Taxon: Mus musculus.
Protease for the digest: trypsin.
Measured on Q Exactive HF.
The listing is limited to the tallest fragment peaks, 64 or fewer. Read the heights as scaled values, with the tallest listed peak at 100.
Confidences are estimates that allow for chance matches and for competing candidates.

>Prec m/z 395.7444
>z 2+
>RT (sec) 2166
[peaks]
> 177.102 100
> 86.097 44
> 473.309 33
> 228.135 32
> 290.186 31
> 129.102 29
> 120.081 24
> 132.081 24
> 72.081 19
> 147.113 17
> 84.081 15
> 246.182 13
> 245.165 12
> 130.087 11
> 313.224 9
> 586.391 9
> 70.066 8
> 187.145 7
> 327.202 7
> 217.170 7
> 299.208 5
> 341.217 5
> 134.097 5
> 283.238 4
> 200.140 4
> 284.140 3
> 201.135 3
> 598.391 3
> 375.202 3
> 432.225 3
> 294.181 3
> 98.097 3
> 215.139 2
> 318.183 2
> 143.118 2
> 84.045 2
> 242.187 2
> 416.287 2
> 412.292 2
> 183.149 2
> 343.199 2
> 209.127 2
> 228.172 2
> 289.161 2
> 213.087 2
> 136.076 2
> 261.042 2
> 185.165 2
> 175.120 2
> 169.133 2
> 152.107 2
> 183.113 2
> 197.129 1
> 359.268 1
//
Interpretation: (cam)-FLGGLVK (confidence 90%)
Mods: carbamidomethylation on the N-terminus
Formula: C38H63N9O9
Calculated monoisotopic mass: 789.4749 Da
Cleavages seen: 6 of 6
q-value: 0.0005
Protein: Extended synaptotagmin-1 (Esyt1, Q3U7R1)
Residues: 652-658
Taxon: Mus musculus
Neutral mass: 789.474 Da
Order taken from the database: none
Peaks accounted for:
immonium V: 72.081
immonium K-NH3: 84.081
immonium L/I: 86.097
immonium F: 120.081
y1-H2O: 129.102
y1-NH3: 130.087
y1: 147.113
a1: 177.102
LGG internal: 228.135
y2-H2O: 228.172
y2: 246.182
a2: 290.186
b2: 318.183
GGLV internal: 327.202
LGGL internal: 341.217
y3: 359.268
b3: 375.202
y4: 416.287
b4: 432.225
y5: 473.309
y6: 586.391